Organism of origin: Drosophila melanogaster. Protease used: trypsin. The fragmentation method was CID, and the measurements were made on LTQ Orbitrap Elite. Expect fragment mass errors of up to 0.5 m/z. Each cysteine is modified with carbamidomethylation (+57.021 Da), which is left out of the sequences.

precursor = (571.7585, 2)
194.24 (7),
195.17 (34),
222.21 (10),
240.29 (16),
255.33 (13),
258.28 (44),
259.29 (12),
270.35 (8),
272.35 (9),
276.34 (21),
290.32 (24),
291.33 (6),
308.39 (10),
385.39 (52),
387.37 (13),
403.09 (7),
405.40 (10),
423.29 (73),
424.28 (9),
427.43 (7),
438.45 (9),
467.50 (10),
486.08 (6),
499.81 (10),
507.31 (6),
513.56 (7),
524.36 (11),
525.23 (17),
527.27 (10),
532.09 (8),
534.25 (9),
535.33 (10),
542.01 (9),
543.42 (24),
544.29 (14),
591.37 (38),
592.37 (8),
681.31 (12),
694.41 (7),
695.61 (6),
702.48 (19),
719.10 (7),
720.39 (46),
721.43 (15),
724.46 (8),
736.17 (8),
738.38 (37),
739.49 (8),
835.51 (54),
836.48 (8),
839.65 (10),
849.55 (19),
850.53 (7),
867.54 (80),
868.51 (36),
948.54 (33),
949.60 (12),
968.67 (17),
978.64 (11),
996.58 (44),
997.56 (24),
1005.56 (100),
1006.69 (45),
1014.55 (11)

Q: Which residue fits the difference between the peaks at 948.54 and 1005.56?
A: With a residue mass of 57.02, glycine (G) matches the gap of 57.02.

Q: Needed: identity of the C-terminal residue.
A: Residue: lysine (K).

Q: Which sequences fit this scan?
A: {"HGIDEWEEK": 0.99}

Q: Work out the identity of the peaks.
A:
1005.56,y8
867.54,b7
423.29,b4
835.51,y6
720.39,y5
1006.69,y8 13C
996.58,b8
258.28,y2-H2O
591.37,y4
738.38,b6
868.51,b7 13C
195.17,b2
948.54,y7
997.56,b8 13C
290.32,b3-H2O
276.34,y2
721.43,y5 13C
949.60,y7 13C
524.36,a5
405.40,y3 or b4-H2O
308.39,b3
424.28,b4 13C
534.25,b5-H2O
836.48,y6 13C
739.49,b6 13C
592.37,y4 13C